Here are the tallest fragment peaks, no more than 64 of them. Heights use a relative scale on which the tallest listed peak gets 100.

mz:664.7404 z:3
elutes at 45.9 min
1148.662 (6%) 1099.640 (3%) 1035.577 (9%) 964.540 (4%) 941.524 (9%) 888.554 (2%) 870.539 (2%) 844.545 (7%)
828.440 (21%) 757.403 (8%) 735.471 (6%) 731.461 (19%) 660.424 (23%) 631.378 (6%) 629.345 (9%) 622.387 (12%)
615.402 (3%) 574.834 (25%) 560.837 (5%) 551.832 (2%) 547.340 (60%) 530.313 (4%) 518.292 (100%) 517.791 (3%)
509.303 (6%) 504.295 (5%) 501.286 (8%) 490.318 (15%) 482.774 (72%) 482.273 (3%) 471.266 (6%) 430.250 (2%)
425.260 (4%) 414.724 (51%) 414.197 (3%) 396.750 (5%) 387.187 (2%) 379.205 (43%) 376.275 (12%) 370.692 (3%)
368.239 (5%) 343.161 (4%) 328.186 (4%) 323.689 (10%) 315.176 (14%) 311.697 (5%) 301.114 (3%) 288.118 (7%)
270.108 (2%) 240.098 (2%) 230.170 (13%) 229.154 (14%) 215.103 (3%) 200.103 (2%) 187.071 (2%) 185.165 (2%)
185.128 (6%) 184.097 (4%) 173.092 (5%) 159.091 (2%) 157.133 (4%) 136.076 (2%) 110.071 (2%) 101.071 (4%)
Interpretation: [TMT6plex]-HAAILGGDALLALGNK[TMT6plex] (near certain, 99%)
Modified residues: a TMT 6/10/11-plex tag on the N-terminus and a TMT 6/10/11-plex tag on K16; Monoisotopic mass: 1991.1933 Da; Intensity explained: 62%; Precursor neutral mass: 1991.199 Da
What each peak is: 518.292 [b9 2+], 482.774 [b8 2+], 547.340 [y3], 574.834 [b10 2+], 660.424 [y4], 731.461 [y5], 490.318 [y2], 230.170 [intact tag], 622.387 [b4], 376.275 [y1], 1035.577 [b9], 844.545 [y6], 509.303 [b3], 185.128 [int(AI)], 735.471 [b5], 1148.662 [b10], 631.378 [b11 2+], 311.697 [b4 2+], 368.239 [b5 2+], 396.750 [b6 2+], 157.133 [int(AI-CO)], 964.540 [b8], 530.313 [y3-NH3], 425.260 [b7 2+], 343.161 [int(LGGD)], 301.114 [int(GGDA)], 110.071 [imm H], 187.071 [int(DA)]

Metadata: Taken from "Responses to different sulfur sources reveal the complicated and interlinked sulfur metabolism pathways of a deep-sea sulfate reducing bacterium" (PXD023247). Source species: Oceanidesulfovibrio marinus. Sample details: run type: fraction series; strain: CS1; material: cells. The peptides result from digestion with trypsin. Spectra were recorded on Q Exactive Plus using HCD fragmentation.